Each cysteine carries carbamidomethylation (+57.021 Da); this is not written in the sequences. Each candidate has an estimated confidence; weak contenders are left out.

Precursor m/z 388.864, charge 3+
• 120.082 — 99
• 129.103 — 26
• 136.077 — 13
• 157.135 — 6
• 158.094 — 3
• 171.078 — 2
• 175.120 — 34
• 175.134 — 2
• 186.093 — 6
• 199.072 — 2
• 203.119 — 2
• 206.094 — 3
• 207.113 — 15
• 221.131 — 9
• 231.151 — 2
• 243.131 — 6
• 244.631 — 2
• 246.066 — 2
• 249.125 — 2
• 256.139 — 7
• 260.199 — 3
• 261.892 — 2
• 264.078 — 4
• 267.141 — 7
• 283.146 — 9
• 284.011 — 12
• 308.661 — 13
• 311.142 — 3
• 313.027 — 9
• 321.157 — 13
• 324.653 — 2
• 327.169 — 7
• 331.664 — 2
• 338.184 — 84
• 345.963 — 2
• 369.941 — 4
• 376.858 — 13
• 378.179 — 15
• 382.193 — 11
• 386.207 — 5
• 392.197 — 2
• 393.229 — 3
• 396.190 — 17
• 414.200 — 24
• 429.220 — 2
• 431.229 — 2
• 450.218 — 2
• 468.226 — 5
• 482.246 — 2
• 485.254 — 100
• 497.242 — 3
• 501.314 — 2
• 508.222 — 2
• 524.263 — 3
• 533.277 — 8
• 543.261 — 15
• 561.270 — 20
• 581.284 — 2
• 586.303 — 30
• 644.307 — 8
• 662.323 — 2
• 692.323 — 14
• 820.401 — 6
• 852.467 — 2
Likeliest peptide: ESKSFTFYR [0.99]
Elemental formula: C54H77N13O16 | Cleavages seen: 5 of 8 | Protein's organism: Homo sapiens | Residues the ladder does not order: E1-K3, S4-F5
Annotation:
175.120	y1 +R
338.184	y2 +Y
485.254	y3 +F
243.131	y3^2
586.303	y4 +T
820.401	y6 +SF
414.200	b7^2
158.094	y1-NH3
321.157	y2-NH3
468.226	y3-NH3
199.072	b2-H2O
327.169	b3-H2O
561.270	b5-H2O
662.323	b6-H2O
331.664	b6-H2O^2
221.131	internal-FT-CO
249.125	internal-FT
283.146	internal-FY-CO
311.142	internal-FY
120.082	F immonium
136.077	Y immonium

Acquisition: Organism(s): Homo sapiens. Digest: trypsin. Fragmented using HCD.